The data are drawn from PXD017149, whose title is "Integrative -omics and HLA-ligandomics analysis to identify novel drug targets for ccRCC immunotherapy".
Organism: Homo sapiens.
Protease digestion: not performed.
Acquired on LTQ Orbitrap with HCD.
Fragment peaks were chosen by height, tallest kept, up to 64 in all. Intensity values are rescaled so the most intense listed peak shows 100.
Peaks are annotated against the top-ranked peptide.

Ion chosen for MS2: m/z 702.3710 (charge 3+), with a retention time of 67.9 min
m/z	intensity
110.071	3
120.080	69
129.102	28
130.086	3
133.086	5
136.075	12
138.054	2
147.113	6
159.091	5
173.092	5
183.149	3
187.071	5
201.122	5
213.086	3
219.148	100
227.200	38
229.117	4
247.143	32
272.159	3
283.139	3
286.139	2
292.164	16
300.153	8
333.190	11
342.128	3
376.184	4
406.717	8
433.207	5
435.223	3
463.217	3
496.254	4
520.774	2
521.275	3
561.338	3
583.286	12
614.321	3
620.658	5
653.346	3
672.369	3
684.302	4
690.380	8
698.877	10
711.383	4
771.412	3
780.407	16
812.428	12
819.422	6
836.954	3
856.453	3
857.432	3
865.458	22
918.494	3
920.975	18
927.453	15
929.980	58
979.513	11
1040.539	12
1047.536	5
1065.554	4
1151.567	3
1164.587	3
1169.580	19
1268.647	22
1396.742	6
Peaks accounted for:
mz,ion
219.148,a2
120.080,immonium F
929.980,y15(2+)
247.143,b2
129.102,y1-H2O
1268.647,y10
865.458,y14(2+)
1169.580,y9
920.975,y15-H2O(2+)
292.164,YK internal
780.407,y12(2+)
927.453,y7
583.286,y4
812.428,y6
136.075,immonium Y
1040.539,y8
333.190,y2
979.513,y16(2+)
698.877,y11(2+)
406.717,y6(2+)
300.153,EGI internal
1396.742,y11
147.113,y1
187.071,EG internal
433.207,b4
201.122,VE-CO internal
159.091,immonium W
711.383,y5
496.254,y3
376.184,b3
1065.554,b9
229.117,VE internal
130.086,y1-NH3
1151.567,y9-H2O
856.453,y14-H2O(2+)
463.217,EGIY internal
283.139,y4-H2O(2+)
521.275,y8(2+) isotope
836.954,y13(2+)
653.346,y16(3+)
520.774,y8(2+)
286.139,VEG internal
Candidate peptides:
  FVEGIYKVEIDTKSYWK	0.65
  FVEGLYKVELDTKSYWK	0.30
I/L variants: identical fragment masses.
Precursor neutral mass: 2104.091 Da